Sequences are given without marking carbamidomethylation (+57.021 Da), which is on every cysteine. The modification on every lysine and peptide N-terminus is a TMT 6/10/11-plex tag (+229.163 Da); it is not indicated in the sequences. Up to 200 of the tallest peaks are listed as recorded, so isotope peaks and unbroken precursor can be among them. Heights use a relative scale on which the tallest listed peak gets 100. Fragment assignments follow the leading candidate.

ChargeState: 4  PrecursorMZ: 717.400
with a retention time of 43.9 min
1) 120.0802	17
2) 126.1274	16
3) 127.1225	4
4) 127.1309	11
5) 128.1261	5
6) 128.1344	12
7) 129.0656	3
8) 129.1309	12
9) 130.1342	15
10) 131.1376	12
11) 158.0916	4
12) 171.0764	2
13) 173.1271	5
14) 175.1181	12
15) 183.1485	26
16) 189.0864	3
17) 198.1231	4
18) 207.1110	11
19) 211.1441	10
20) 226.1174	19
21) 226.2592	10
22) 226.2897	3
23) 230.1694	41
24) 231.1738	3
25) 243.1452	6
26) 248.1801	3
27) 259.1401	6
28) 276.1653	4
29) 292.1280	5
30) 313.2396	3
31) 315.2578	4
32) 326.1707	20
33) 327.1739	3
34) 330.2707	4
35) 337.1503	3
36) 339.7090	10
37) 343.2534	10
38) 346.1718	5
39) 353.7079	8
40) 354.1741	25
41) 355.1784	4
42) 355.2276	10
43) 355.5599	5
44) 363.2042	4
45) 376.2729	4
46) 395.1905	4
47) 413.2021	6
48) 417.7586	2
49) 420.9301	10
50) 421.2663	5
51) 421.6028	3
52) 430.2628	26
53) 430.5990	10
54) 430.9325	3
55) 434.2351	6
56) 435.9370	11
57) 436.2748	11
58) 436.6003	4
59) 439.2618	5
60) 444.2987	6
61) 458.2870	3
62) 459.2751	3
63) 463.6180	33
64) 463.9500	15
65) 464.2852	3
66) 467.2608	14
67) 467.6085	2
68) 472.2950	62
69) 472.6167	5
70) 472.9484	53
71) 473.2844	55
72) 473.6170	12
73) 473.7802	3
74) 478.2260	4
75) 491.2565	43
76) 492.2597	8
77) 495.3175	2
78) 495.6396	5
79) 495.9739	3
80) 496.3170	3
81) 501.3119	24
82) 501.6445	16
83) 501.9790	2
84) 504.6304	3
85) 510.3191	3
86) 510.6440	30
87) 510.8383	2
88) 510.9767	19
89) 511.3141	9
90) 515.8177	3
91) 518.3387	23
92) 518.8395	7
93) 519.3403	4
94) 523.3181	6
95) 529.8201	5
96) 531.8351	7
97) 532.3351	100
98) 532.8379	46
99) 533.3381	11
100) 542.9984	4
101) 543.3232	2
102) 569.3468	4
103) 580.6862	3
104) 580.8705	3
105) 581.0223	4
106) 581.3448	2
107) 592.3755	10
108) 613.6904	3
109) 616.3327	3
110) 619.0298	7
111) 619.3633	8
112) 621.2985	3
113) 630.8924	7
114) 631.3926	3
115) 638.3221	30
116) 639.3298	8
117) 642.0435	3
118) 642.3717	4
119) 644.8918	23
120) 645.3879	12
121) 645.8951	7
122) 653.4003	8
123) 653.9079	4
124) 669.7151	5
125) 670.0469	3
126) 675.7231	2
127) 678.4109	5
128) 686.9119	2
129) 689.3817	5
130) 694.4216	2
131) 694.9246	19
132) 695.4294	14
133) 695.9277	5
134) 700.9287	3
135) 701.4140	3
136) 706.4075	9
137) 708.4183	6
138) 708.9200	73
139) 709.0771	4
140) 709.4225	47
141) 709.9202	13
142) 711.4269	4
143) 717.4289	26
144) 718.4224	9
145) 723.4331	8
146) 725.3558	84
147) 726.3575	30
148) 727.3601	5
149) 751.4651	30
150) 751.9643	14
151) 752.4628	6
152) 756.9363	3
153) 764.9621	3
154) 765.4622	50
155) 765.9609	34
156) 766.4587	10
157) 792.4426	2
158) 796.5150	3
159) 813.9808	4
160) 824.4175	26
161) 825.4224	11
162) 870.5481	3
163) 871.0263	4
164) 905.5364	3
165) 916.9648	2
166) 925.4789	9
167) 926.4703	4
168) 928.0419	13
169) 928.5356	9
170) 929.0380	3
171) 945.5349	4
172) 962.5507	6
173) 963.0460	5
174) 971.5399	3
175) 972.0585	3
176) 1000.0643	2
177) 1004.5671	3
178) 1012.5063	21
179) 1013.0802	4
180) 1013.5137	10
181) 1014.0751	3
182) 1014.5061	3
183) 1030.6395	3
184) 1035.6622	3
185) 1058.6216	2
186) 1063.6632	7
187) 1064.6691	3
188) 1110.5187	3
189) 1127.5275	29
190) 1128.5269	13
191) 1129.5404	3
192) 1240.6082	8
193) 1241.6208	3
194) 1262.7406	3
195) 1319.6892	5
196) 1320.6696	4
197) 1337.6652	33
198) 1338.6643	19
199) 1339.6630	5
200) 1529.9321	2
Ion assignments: 175.1181: y1, 276.1653: y2, 434.2351: y4, 491.2565: y5, 638.3221: y6, 725.3558: y7, 824.4175: y8, 925.4789: y9, 1012.5063: y10, 1127.5275: y11, 1240.6082: y12, 1337.6652: y13, 343.2534: b1, 472.2950: b2, 569.3468: b3, 706.4075: b4, 353.7079: b4^2, 1063.6632: b5, 532.3351: b5^2, 355.2276: b5^3, 644.8918: b7^2, 430.2628: b7^3, 708.9200: b8^2, 472.9484: b8^3, 765.4622: b9^2, 510.6440: b9^3, 813.9808: b10^2, 542.9984: b10^3, 580.6862: b11^3, 928.0419: b12^2, 619.0298: b12^3, 158.0916: y1-NH3, 259.1401: y2-NH3, 346.1718: y3-NH3, 621.2985: y6-NH3, 354.1741: y7-H2O^2, 962.5507: b13-H2O^2, 1013.0802: b14-H2O^2, 315.2578: a1, 444.2987: a2, 678.4109: a4, 1035.6622: a5, 129.0656: internal GA, 171.0764: internal ST-H2O, 183.1485: internal IP-CO, 189.0864: internal ST, 198.1231: internal PQ-CO, 211.1441: internal IP, 226.1174: internal PQ, 292.1280: internal SFG, 326.1707: internal PID, 413.2021: internal PIDS, 467.2608: internal PQQI, 592.3755: internal PHK, 120.0802: Imm-F, 230.1694: cleaved tag, 126.1274: reporter, 127.1225: reporter, 127.1309: reporter, 128.1261: reporter, 128.1344: reporter, 129.1309: reporter, 130.1342: reporter, 131.1376: reporter, 231.1738: cleaved tag+i, 327.1739: internal PID+i, 355.5599: b5^3+i, 430.5990: b7^3+i, 430.9325: b7^3+2i, 473.2844: b8^3+i, 473.6170: b8^3+2i, 492.2597: y5+i, 510.9767: b9^3+i, 511.3141: b9^3+2i, 532.8379: b5^2+i, 533.3381: b5^2+2i, 581.0223: b11^3+i, 619.3633: b12^3+i, 639.3298: y6+i, 645.3879: b7^2+i, 645.8951: b7^2+2i, 709.4225: b8^2+i, 709.9202: b8^2+2i, 726.3575: y7+i, 727.3601: y7+2i, 765.9609: b9^2+i, 766.4587: b9^2+2i, 825.4224: y8+i, 928.5356: b12^2+i, 929.0380: b12^2+2i, 963.0460: b13-H2O^2+i, 1013.5137: y10+i, 1064.6691: b5+i, 1128.5269: y11+i, 1241.6208: y12+i, 1338.6643: y13+i, 1339.6630: y13+2i
Best hit: LEPHKPQQIPIDSTVSFGASTR
Confidence in the match: 0.99
Molecular formula: C122[13C]8H210N32[15N]2O38; Calculated monoisotopic mass: 2865.5754 Da; Explained intensity: 72%; Backbone bonds with an ion: 19 of 21; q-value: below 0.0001; Species: Homo sapiens; Residues the ladder does not order: P6-Q7, A19-S20

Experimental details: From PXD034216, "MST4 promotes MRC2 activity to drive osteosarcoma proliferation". Source organism: Homo sapiens. Recorded for this sample: strain: SaOS-2; material: osteosarcoma cells; tmt mix: MST4 overexpression and empty vector control, three replicates each. The protein sample was treated with trypsin for digestion. Instrument used: Orbitrap Fusion. Fragmentation used: HCD.